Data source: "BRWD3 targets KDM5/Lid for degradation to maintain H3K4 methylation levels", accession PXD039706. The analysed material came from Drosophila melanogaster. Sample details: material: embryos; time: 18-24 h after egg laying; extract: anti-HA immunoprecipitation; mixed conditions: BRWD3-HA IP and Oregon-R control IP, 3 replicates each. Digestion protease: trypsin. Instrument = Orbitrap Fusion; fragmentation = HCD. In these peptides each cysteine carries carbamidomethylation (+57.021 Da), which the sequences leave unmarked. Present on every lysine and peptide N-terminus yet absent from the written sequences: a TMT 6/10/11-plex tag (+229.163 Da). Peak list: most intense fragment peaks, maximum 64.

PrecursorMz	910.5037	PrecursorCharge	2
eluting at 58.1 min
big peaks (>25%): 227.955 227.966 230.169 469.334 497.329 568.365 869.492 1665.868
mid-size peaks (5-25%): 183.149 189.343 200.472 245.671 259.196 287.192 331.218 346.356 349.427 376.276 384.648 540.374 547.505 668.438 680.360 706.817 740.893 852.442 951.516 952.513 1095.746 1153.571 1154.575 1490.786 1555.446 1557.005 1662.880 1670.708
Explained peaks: y1 +K = 376.276, y4 +SGC = 680.360, y6 +TA = 852.442, y7 +V = 951.516, y9 +SD = 1153.571, b1 +G = 287.192, b3 +PL = 497.329, b4 +A = 568.365, b7 +VSD = 869.492, a1 = 259.196, a3 = 469.334, a4 = 540.374, intact tag = 230.169, y9 isotope = 1154.575
Proposed peptide: GPLAVSDVTASGCK
Confidence in the match: 99%
Elemental formula: C72[13C]8H136N18[15N]2O25S | Calculated mass: 1818.9915 Da | Mass error: +0.7 ppm | Bond coverage: 8 of 13 | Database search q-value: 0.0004 | Precursor neutral mass: 1818.993 Da | Residues whose order the peaks leave open: P2-L3, S6-D7, T9-A10, S11-C13